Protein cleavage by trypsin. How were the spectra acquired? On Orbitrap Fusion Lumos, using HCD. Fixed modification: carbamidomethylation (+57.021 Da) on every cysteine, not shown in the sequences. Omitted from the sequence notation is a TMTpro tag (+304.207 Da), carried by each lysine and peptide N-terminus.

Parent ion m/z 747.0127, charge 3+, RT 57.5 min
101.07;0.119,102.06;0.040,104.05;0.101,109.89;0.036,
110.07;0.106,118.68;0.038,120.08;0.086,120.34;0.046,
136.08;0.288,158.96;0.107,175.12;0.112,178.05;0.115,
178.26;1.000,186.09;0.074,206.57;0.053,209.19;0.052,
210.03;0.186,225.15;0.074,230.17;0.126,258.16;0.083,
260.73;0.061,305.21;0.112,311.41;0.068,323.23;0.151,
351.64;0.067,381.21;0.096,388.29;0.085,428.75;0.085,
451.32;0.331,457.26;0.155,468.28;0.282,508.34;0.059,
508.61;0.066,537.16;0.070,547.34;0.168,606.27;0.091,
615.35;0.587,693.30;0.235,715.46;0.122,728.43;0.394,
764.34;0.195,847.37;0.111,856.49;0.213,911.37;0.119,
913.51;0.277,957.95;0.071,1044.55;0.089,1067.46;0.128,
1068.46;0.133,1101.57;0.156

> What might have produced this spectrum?
YFLQGMGYM[+15.9949]ASSCM[+15.9949]TR (90%)

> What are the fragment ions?
Q immonium 101.07
M immonium 104.05
F immonium 120.08
Y immonium 136.08
y1 175.12
y2-H2O 258.16
tag ion 305.21
b1 468.28
b2 615.35
y6-CH4SO 693.30
b3 728.43
y7-CH4SO 764.34
b4 856.49
y8-CH4SO 911.37
b5 913.51
b6 1044.55
b7 1101.57

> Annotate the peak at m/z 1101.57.
m/z 1101.57: b7, the first 7 residues (YFLQGMG), charge 1+.

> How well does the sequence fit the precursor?
The calculated m/z comes out at 747.0040, for an error of +11.6 ppm.

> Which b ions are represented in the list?
b1, b2, b3, b4, b5, b6 and b7.

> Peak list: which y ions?
y1.